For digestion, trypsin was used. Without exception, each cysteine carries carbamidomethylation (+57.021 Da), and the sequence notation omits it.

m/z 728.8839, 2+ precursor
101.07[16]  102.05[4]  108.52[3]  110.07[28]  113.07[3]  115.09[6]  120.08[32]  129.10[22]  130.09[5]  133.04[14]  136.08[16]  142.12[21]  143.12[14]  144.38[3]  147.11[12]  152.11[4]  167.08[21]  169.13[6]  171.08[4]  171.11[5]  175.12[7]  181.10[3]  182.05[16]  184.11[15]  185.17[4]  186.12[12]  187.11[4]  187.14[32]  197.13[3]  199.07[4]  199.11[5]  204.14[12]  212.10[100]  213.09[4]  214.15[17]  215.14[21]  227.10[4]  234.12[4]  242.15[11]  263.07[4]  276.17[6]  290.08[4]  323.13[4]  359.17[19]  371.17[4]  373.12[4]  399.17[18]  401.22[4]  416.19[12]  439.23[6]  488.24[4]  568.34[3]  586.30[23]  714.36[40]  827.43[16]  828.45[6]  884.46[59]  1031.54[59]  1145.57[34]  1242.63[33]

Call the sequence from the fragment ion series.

The precursor ion at m/z 728.8839 carries charge 2+, so its neutral mass is 1455.753 Da.

y ions in order from the C-terminus, measured from water plus a proton (19.018):
y1 175.12: +156.10 = R
y2 276.17: +101.05 = T
y3 439.23: +163.06 = Y
y4 586.30: +147.07 = F
y5 714.36: +128.06 = Q
y6 827.43: +113.07 = L/I
y7 884.46: +57.03 = G
y8 1031.54: +147.08 = F
y9 1145.57: +114.03 = N
y10 1242.63: +97.06 = P
Difference between MH+ and the last y ion: 214.13 = a gap (could be L/I + T, in either order)

The steps fix [214.13]PNFGLQFYTR, where a mass stands for residues that they leave open. Mass does not tell L from I, so L stands for either.

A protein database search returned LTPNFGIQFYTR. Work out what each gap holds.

LT accounts for the 214.13 gap (calc. 214.132).
Its calculated mass is 1455.751 Da, and the precursor gives 1455.753.

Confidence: almost certain
Labelled peaks: 175.12 [y1] | 276.17 [y2] | 439.23 [y3] | 586.30 [y4] | 714.36 [y5] | 827.43 [y6] | 884.46 [y7] | 1031.54 [y8] | 1145.57 [y9] | 1242.63 [y10] | 215.14 [b2] | 197.13 [b2-H2O] | 187.14 [a2] | 143.12 [internal GI-CO] | 171.11 [internal GI] | 181.10 [internal TP-H2O] | 184.11 [internal PN-CO] | 199.11 [internal TP] | 212.10 [internal PN] | 214.15 [internal IQ-CO] | 242.15 [internal IQ] | 359.17 [internal PNF] | 416.19 [internal PNFG] | 101.07 [Imm-Q] | 120.08 [Imm-F] | 136.08 [Imm-Y]